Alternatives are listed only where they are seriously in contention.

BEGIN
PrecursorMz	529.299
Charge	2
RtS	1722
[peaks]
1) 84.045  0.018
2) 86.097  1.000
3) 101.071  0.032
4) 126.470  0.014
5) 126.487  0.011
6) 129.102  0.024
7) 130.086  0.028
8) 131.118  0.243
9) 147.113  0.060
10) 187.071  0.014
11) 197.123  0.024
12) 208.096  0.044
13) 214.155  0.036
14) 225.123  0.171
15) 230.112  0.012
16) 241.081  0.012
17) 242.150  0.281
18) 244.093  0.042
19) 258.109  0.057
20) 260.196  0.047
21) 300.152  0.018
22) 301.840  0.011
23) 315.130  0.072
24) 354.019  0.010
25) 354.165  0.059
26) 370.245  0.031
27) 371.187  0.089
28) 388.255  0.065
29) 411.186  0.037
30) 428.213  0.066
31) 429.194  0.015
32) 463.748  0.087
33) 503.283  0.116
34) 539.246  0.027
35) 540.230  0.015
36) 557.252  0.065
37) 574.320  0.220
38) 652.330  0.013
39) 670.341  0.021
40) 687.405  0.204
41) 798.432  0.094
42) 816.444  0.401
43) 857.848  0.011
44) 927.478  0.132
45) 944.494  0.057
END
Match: IQELADQIK
P(correct): 99%
Chemical formula: C46H80N12O16; Theoretical neutral mass: 1056.5815 Da; Intensity explained: 83%; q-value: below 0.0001; From protein: 5-oxoprolinase (SMACR_03136, A0A8S8ZXX1); Location: 458-466; Organism: Sordaria macrospora; Observed mass: 1056.583 Da; Order not shown by the fragments: I1-Q2
Identified fragments:
* 86.097 = imm(L/I)
* 816.444 = y7
* 242.150 = b2
* 574.320 = y5
* 687.405 = y6
* 225.123 = b2-NH3
* 927.478 = y8-NH3
* 503.283 = y4
* 798.432 = y7-H2O
* 463.748 = y8-H2O^2+
* 315.130 = internal ADQ
* 428.213 = internal LADQ
* 388.255 = y3
* 147.113 = y1
* 354.165 = b3-NH3
* 258.109 = internal QE
* 260.196 = y2
* 244.093 = internal DQ
* 214.155 = a2
* 101.071 = imm(Q)
* 370.245 = y3-H2O
* 130.086 = y1-NH3
* 129.102 = y1-H2O
* 670.341 = b6
* 84.045 = imm(E-H2O)
* 187.071 = internal AD
* 652.330 = b6-H2O
* 230.112 = internal QE-CO

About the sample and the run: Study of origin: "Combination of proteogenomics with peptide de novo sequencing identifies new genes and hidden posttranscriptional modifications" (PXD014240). The sample was sourced from Sordaria macrospora. The sample: strain: R19027 (wild type); genotype: wild type; genome: PRJNA391581; material: mycelium; time: 7 days; medium: BMM liquid medium; method: trypsin digestion, pH 8. Digestion enzyme: trypsin.